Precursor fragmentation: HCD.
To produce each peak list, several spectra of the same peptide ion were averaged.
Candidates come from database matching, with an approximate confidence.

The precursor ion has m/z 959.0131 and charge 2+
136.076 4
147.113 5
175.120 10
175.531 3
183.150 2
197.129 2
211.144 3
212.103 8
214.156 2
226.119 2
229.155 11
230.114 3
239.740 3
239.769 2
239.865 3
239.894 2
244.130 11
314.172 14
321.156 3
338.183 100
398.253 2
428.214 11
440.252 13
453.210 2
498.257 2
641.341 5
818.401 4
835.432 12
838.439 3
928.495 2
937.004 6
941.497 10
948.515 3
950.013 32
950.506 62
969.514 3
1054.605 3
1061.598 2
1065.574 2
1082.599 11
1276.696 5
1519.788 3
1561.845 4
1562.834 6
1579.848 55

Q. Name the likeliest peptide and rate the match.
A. QLRNENTLLPATLDYR
Confidence: very high
Runners-up: none found

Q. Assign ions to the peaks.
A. [(136.08, "Imm-Y"), (175.12, "y1"), (183.15, "internal-LP-28"), (211.14, "internal-LP"), (214.16, "a2"), (321.16, "y2-17"), (338.18, "y2"), (398.25, "b3"), (453.21, "y3"), (498.26, "internal-PATLD"), (641.34, "b5"), (818.40, "y7-17"), (835.43, "y7"), (838.44, "y14^2+"), (948.52, "y8"), (950.01, "parent-18^2+"), (950.51, "parent-17^2+"), (969.51, "b8"), (1054.61, "a9"), (1061.60, "y9"), (1065.57, "b9-17"), (1082.60, "b9"), (1276.70, "y11"), (1519.79, "y13"), (1561.85, "b14-18"), (1562.83, "b14-17"), (1579.85, "b14")]

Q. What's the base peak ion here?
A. The ion observed at m/z 338.183 is y2. It represents the last 2 residues (YR), charge 1+.

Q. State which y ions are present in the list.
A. y1, y2, y3, y7, y8, y9, y11, y13 and y14.